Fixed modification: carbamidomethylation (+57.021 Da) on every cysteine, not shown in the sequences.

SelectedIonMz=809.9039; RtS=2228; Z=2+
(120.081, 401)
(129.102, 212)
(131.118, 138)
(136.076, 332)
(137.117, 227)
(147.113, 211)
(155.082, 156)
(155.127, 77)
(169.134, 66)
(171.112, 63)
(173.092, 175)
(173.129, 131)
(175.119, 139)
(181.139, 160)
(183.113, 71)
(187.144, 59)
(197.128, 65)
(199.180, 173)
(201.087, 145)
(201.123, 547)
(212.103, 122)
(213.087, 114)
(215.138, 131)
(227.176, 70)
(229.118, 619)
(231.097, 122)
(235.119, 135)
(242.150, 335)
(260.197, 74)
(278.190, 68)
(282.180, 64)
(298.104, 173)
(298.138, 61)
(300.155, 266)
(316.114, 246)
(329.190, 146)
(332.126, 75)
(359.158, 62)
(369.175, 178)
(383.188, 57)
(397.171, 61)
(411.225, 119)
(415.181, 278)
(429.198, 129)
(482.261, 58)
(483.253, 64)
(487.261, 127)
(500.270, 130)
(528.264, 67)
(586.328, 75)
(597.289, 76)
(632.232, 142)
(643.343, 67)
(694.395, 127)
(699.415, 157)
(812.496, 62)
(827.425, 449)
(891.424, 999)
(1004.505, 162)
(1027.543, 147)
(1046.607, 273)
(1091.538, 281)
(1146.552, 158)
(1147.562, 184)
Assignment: VEADLSLPSM(+15.99)QGDLK
Estimated confidence: 90%
Other contenders: VEAEVSLPSM(+15.99)QGDLK (10%)
PTMs: oxidation on M10 | Theoretical neutral mass: 1617.7920 Da | Protein's organism: Homo sapiens | Observed mass: 1617.793 Da
Peak annotations for the first candidate:
891.424 y8
229.118 b2
201.123 a2
827.425 y8-CH4SO
1091.538 y10
415.181 b4
300.155 b3
316.114 int EAD
129.102 y1-H2O
147.113 y1
298.104 int EAD-H2O
1004.505 y9
1027.543 y10-CH4SO
632.232 int PSM(+15.99)QGD
500.270 a5
429.198 int EADL
597.289 b6-H2O
332.126 int PSM(+15.99)
260.197 y2
643.343 y6-CH4SO
528.264 b5
397.171 b4-H2O

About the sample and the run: Origin (species): Homo sapiens. Experimental condition: material: cell lysate; treatment: SPROX oxidation in chemical denaturant. Proteins were cut into peptides with trypsin. The data were collected using HCD fragmentation.